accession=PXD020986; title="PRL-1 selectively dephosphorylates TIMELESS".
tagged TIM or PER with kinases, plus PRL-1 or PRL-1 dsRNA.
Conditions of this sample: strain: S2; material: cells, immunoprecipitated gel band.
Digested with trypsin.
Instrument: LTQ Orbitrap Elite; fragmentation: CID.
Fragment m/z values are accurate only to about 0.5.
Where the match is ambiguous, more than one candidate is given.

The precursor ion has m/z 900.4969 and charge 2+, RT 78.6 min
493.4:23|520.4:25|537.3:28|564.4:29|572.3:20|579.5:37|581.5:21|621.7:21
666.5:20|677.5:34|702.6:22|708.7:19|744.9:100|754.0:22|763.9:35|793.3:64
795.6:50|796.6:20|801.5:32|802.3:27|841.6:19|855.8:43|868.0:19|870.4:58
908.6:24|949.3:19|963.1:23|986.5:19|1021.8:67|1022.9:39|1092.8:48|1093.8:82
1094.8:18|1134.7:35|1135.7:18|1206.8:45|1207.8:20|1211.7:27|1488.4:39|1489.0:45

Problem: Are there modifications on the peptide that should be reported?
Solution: None to report.

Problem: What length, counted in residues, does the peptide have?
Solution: The peptide has 16 residues.

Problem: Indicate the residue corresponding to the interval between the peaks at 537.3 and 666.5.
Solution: Taking the difference yields 129.2, in agreement with glutamate (E), residue mass 129.0.

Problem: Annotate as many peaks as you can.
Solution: 537.3 -> y_4 | 666.5 -> y_5 +E | 795.6 -> y_6 +E | 908.6 -> y_7 +L | 1021.8 -> y_8 +I | 1092.8 -> y_9 +A | 744.9 -> y_13²⁺ | 801.5 -> y_14²⁺ +N | 708.7 -> b_7 | 1134.7 -> b_11 | 520.4 -> y_4-NH3 | 796.6 -> y_6 isotope | 1022.9 -> y_8 isotope | 1135.7 -> b_11 isotope

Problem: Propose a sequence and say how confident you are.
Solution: VVNPNALAILEEINYK
Match probability: 99%

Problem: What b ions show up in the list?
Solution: b7 and b11.

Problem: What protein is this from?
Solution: Protein timeless (tim, P49021), residues 26 to 41 (shared; other genes: 1).